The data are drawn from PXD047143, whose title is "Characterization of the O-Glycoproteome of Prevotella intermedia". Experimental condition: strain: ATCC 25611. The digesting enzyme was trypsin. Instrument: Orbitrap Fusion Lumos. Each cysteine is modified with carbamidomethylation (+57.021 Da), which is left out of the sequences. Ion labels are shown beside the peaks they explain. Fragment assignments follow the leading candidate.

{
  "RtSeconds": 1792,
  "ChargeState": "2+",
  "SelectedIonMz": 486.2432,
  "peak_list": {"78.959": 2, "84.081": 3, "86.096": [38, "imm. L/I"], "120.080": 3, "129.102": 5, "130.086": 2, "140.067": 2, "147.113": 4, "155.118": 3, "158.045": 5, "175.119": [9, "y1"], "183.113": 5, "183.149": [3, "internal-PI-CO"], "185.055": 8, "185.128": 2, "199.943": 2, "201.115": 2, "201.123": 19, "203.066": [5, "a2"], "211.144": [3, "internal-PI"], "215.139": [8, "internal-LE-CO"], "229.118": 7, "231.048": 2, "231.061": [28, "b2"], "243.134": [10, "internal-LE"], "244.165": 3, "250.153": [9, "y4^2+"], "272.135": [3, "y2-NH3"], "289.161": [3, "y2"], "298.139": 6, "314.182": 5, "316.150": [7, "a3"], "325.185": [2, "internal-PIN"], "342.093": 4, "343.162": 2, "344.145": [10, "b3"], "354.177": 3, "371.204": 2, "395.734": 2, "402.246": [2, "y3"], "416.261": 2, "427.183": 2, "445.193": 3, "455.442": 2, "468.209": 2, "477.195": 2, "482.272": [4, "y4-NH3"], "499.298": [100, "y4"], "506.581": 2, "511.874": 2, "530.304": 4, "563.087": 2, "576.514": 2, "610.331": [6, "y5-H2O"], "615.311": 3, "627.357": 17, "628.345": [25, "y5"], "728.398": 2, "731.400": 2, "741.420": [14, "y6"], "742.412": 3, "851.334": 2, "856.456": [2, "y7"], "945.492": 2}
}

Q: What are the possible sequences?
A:
1. DDLEPINR, confident
Probably mixed in: DLNPNAGLR [z=2] - 229.12 (b2) | 343.16 (b3) | 416.26 (y4) | 530.30 (y5) | 627.36 (y6)